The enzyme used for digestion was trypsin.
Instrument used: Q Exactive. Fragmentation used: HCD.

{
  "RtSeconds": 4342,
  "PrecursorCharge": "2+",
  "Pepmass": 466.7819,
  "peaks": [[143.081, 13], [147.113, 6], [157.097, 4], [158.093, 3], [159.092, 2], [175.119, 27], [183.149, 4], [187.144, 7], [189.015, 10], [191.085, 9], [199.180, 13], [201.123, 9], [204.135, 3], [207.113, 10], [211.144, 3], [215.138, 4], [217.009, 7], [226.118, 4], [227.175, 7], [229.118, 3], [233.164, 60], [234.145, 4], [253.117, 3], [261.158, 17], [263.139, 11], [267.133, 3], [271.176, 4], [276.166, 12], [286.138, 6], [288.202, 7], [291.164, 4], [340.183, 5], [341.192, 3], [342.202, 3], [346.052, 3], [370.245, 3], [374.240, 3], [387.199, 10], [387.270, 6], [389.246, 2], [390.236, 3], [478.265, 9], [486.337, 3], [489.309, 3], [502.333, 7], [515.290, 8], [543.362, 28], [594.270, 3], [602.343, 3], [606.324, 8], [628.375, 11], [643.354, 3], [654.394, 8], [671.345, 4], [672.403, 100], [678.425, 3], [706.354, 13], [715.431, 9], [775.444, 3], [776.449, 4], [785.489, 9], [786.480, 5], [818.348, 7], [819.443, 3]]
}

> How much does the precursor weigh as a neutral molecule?
931.549 Da. Working: subtract the proton mass 1.00728 from the m/z, then multiply by 2.

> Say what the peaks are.
157.097 int GV, 158.093 y1-NH3, 175.119 y1, 233.164 a2, 261.158 b2, 271.176 y2-NH3, 286.138 int EGV, 288.202 y2, 370.245 y3-NH3, 387.270 y3, 486.337 y4, 543.362 y5, 654.394 y6-H2O, 672.403 y6, 785.489 y7

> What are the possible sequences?
FIEGVVLR
Est. probability: 0.99

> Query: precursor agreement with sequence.
Computed m/z 466.7818, giving +0.2 ppm error.

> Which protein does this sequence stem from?
Squalene monooxygenase (Sqle, P52020), residues 244 to 251.